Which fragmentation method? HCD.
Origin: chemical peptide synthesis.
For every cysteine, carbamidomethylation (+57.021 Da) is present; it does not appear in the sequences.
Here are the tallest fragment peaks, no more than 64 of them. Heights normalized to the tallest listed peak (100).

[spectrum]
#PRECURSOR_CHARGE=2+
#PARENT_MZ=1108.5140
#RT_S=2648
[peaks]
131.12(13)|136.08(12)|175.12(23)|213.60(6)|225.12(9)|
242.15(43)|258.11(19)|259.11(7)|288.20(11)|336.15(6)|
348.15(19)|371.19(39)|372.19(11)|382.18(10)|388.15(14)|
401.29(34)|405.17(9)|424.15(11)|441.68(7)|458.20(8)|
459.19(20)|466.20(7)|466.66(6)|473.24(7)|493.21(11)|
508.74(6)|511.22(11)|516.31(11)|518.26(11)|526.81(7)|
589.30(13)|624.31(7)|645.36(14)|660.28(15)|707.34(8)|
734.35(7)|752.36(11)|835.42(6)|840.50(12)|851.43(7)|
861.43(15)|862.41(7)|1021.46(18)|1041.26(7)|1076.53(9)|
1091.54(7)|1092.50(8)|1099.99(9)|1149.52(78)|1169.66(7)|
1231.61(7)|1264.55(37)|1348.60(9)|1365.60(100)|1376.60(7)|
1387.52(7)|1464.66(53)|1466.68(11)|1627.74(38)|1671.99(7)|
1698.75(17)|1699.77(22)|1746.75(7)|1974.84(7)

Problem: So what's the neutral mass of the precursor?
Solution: Take the m/z, subtract 1.00728, multiply what remains by 2, and you get 2215.013 Da.

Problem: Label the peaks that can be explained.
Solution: y(1) = 175.12, y(2) = 288.20, y(3) = 401.29, y(4) = 516.31, y(5) = 645.36, y(7) = 861.43, y(8) = 1021.46, y(9) = 1092.50, y(10) = 1149.52, y(11) = 1264.55, y(12) = 1365.60, y(13) = 1464.66, y(14) = 1627.74, y(15) = 1698.75, b(2) = 242.15, b(3) = 371.19, b(4) = 518.26, b(5) = 589.30, b(6) = 752.36, b(7) = 851.43, b(2)-17 = 225.12, b(6)-18 = 734.35, parent-17^2+ = 1099.99, int. QE = 258.11, int. EFA = 348.15, int. FAY = 382.18, int. QEF = 405.17, int. EFAY = 511.22, Y immonium = 136.08

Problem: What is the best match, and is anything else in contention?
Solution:
1) LQEFAYVTDGACSEEDILR: 99%